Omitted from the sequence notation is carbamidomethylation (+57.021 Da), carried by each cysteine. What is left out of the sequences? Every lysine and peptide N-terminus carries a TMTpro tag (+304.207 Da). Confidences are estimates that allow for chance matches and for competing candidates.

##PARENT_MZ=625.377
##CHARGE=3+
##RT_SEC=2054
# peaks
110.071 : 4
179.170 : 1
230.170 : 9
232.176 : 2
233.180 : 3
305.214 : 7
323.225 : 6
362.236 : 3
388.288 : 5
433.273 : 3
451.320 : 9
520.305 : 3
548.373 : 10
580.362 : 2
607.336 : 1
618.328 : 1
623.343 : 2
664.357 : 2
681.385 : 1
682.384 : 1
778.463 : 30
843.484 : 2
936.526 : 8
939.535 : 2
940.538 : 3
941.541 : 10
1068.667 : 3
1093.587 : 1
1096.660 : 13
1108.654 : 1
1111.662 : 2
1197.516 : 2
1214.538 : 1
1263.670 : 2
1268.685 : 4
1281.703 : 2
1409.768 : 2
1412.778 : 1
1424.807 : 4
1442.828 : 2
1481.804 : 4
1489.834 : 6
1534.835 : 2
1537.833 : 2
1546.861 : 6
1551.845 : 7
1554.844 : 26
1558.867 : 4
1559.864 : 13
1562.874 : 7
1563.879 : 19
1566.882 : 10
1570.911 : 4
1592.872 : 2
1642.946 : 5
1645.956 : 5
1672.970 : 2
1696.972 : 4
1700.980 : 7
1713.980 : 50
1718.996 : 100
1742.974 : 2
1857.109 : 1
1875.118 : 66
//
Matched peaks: 305.214 intact tag, 362.236 b1, 433.273 b2, 451.320 y1, 520.305 b3, 580.362 y2, 607.336 b4, 664.357 b5, 778.463 y4, 1068.667 a6, 1096.660 b6
Assignment: GASSGKPTEK (prob. 90%)
Modifications: only the fixed ones
Molecular formula: C63[13C]21H143N15[15N]6O25
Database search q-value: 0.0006
Species: Rattus norvegicus
Observed mass: 1873.109 Da

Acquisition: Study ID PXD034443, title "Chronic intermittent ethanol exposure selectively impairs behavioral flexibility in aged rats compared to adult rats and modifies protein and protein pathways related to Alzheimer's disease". The biological material was derived from Rattus norvegicus. Conditions of this sample: material: hippocampus; time: young adult (8 weeks old at start); tmt mix: ethanol gavage and water gavage rats; fraction: 8. Protein digestion was performed with trypsin. The spectra were recorded on Q Exactive HF.